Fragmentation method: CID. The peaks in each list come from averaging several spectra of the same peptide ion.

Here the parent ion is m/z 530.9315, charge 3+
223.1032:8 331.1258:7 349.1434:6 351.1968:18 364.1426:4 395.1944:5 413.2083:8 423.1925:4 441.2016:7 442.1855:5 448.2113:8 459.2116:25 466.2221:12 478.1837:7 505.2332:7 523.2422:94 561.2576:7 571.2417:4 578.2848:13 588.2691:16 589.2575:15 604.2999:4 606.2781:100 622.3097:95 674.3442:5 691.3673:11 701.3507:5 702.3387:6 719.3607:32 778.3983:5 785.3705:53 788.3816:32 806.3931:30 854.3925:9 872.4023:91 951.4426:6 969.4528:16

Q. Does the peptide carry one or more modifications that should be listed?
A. No, nothing to report.

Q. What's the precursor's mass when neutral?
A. Applying (m/z − 1.00728) × 3 yields 1589.773 Da.

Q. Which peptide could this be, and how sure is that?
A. KNTDFISYVGDGFK (near certain)

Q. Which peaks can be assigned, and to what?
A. 351.1968 -> y3, 364.1426 -> internal TDF, 441.2016 -> b4-H2O, 442.1855 -> b4-NH3, 448.2113 -> y4-H2O, 459.2116 -> b4, 466.2221 -> y4, 478.1837 -> internal NTDF, 505.2332 -> y5-H2O, 523.2422 -> y5, 578.2848 -> a5, 588.2691 -> b5-H2O, 589.2575 -> b5-NH3, 604.2999 -> y6-H2O, 606.2781 -> b5, 622.3097 -> y6, 691.3673 -> a6, 701.3507 -> b6-H2O, 702.3387 -> b6-NH3, 719.3607 -> b6, 778.3983 -> a7, 785.3705 -> y7, 788.3816 -> b7-H2O, 806.3931 -> b7, 854.3925 -> y8-H2O, 872.4023 -> y8, 951.4426 -> b8-H2O, 969.4528 -> b8

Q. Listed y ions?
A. y3, y4, y5, y6, y7 and y8.

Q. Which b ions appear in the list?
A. b4, b5, b6, b7 and b8.

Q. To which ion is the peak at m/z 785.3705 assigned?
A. What appears at m/z 785.3705 is y7, namely the last 7 residues (YVGDGFK), charge 1+.

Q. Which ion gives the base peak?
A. Assignment for m/z 606.2781: b5, i.e. the first 5 residues (KNTDF), charge 1+.